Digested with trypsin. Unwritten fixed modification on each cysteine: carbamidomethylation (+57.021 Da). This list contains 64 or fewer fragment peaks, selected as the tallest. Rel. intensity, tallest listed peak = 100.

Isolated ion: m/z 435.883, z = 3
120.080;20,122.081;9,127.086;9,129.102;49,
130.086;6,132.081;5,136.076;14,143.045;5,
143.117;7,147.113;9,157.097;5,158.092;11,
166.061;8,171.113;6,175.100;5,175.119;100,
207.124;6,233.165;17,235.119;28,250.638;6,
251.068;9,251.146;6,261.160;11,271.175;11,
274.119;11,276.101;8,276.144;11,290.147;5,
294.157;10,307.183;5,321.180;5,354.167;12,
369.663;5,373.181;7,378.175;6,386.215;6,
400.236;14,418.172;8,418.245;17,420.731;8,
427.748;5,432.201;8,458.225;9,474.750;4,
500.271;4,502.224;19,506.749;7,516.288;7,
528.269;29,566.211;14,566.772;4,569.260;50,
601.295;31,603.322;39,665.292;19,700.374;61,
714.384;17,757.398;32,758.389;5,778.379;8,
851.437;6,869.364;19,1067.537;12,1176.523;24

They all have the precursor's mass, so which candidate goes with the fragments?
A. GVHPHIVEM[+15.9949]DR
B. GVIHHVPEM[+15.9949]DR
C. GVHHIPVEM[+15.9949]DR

GVHPHIVEM[+15.9949]DR, labeled A. Matching the b and y ions to the spectrum gives 10 for A, 3 for B and 7 for C.

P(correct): 0.99
Fragment matches: 129.102: a2, 157.097: b2, 158.092: y1-NH3, 175.119: y1, 276.144: b3-H2O, 290.147: y2, 294.157: b3, 321.180: b6(2+), 373.181: y3-CH4SO, 458.225: y7(2+), 474.750: y8-CH4SO(2+), 500.271: a5, 502.224: y4-CH4SO, 506.749: y8(2+), 528.269: b5, 566.772: y9-NH3(2+), 601.295: y5-CH4SO, 665.292: y5, 714.384: y6-CH4SO, 778.379: y6, 851.437: y7-CH4SO